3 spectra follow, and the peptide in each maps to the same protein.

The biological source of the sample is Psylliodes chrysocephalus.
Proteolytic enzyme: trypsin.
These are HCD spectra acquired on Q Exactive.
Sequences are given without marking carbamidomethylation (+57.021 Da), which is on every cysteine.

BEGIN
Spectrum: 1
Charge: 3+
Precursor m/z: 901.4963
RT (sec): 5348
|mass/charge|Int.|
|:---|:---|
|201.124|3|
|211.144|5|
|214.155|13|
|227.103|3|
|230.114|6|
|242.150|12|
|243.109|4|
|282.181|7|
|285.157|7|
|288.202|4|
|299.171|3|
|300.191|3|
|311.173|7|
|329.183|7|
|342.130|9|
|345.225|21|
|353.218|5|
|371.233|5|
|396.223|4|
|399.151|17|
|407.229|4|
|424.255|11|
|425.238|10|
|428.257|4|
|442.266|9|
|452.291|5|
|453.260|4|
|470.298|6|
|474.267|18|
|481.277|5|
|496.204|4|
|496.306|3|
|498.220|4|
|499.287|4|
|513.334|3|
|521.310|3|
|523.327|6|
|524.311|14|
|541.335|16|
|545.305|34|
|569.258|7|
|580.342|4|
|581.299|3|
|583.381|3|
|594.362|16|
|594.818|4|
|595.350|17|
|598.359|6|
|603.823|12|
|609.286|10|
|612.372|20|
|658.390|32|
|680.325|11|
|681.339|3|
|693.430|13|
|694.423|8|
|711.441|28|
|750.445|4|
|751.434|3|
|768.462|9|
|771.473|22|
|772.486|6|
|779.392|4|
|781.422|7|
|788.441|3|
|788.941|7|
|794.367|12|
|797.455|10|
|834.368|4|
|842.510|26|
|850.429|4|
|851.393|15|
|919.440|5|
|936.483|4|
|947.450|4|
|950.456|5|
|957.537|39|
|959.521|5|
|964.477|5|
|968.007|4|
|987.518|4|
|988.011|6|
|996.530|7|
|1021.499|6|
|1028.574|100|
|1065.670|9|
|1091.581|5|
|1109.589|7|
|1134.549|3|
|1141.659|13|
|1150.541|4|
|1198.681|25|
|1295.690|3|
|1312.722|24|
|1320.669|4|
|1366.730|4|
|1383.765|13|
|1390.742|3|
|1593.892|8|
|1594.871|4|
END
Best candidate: QISLVAVGPEDPLANGIADALLAEGIR
Estimated probability: 99%
Lower-ranked matches: nothing close
Peak identities: 201.124 (internal IS); 211.144 (internal PL); 214.155 (a2); 227.103 (internal PE); 242.150 (b2); 243.109 (internal ANG); 282.181 (internal PLA); 285.157 (internal NGI); 288.202 (y2); 299.171 (internal LAN); 300.191 (internal SLV); 311.173 (b3-H2O); 329.183 (b3); 342.130 (internal PED); 345.225 (y3); 396.223 (internal PLAN); 399.151 (internal GPED); 424.255 (b4-H2O); 425.238 (b4-NH3); 442.266 (b4); 474.267 (y4); 523.327 (b5-H2O); 524.311 (b5-NH3); 541.335 (b5); 545.305 (y5); 594.362 (b6-H2O); 595.350 (b6-NH3); 612.372 (b6); 658.390 (y6); 693.430 (b7-H2O); 711.441 (b7); 750.445 (b8-H2O); 751.434 (b8-NH3); 768.462 (b8); 771.473 (y7); 788.441 (y16-H2O^2+); 788.941 (y16-NH3^2+); 797.455 (y16^2+); 842.510 (y8); 957.537 (y9); 968.007 (y19^2+); 987.518 (y20-H2O^2+); 988.011 (y20-NH3^2+); 996.530 (y20^2+); 1028.574 (y10); 1091.581 (b11-H2O); 1109.589 (b11); 1141.659 (y11); 1198.681 (y12); 1295.690 (y13-NH3); 1312.722 (y13); 1366.730 (y14-NH3); 1383.765 (y14); 1593.892 (y16)

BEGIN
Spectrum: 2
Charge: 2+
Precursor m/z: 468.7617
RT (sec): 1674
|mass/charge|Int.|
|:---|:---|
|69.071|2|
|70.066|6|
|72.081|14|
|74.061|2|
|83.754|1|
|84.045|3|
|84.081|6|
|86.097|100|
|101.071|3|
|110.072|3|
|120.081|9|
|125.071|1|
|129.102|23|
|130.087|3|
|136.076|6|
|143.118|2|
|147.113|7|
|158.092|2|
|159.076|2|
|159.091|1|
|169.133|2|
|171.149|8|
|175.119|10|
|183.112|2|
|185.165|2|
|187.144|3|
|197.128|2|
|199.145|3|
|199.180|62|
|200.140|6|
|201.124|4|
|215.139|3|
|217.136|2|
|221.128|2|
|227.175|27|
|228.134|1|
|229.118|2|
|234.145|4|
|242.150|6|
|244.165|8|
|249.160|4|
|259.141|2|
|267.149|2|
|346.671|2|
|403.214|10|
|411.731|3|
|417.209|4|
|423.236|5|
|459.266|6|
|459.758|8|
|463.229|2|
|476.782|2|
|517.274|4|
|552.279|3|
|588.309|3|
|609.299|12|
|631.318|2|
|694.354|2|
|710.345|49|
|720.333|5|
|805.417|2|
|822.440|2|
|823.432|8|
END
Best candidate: ILTGEFTR
Estimated probability: 99%
Lower-ranked matches: nothing close
Peak identities: 74.061 (imm. T); 84.045 (imm. E-H2O); 86.097 (imm. L/I); 120.081 (imm. F); 158.092 (y1-NH3); 159.076 (internal TG); 175.119 (y1); 187.144 (internal LT-CO); 197.128 (internal LT-H2O); 199.180 (a2); 215.139 (internal LT); 227.175 (b2); 259.141 (y2-NH3); 346.671 (y6-H2O^2+); 403.214 (y7-H2O^2+); 423.236 (y3); 459.758 (precursor-H2O^2+); 552.279 (y4); 609.299 (y5); 710.345 (y6); 805.417 (y7-H2O); 823.432 (y7)

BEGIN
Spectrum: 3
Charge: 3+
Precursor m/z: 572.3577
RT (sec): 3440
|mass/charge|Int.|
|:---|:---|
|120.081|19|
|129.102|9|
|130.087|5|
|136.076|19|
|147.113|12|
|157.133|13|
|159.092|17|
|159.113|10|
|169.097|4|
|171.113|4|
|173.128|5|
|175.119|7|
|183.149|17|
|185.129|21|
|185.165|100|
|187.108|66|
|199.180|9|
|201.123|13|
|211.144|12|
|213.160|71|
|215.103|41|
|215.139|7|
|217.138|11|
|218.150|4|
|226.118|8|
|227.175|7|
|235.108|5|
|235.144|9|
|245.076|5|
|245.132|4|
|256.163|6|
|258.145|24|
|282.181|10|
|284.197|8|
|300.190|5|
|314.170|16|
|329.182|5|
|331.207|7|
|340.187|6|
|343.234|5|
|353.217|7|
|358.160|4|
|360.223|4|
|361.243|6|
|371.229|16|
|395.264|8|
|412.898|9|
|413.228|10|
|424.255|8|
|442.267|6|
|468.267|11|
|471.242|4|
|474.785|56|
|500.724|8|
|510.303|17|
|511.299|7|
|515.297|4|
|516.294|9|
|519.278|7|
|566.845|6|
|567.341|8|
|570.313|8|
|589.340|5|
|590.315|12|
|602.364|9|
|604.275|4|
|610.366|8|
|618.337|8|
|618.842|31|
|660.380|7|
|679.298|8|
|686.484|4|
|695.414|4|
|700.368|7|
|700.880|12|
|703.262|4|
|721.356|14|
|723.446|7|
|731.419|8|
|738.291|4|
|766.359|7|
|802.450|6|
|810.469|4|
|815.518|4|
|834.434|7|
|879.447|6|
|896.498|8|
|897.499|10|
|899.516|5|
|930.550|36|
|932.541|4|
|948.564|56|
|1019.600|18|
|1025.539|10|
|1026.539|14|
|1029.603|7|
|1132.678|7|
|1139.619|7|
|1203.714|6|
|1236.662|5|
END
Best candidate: VLISVALAPQLHIAAAK
Estimated probability: 99%
Lower-ranked matches: nothing close
Peak identities: 129.102 (y1-H2O); 130.087 (y1-NH3); 147.113 (y1); 185.165 (a2); 201.123 (y2-NH3); 213.160 (b2); 218.150 (y2); 256.163 (internal ALA); 258.145 (internal SVA); 282.181 (internal LAP); 284.197 (internal VAL); 300.190 (internal ISV); 353.217 (internal ALAP); 360.223 (y4); 371.229 (internal ISVA); 395.264 (b4-H2O); 474.785 (y9^2+); 510.303 (y10^2+); 566.845 (y11^2+); 567.341 (y11^2+ isotope); 602.364 (y12^2+); 610.366 (y6); 660.380 (internal PQLHIA); 695.414 (y14^2+); 723.446 (y7); 948.564 (y9); 1019.600 (y10); 1132.678 (y11); 1203.714 (y12)
Probably mixed in: DVVYPLESELVHGVR (3+), giving 175.119 (y1); 215.103 (b2); 314.170 (b3); 331.207 (y3); 468.267 (y4); 896.498 (y8); 1025.539 (y9)

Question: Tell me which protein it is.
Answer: Trifunctional purine biosynthetic protein adenosine-3 (PSYICH_LOCUS6474, A0A9P0CQ12).

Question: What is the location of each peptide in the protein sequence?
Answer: QISLVAVGPEDPLANGIADALLAEGIR (66-92), VLISVALAPQLHIAAAK (387-403), ILTGEFTR (895-902).

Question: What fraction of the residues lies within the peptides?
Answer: 52 out of 1004 residues (5%).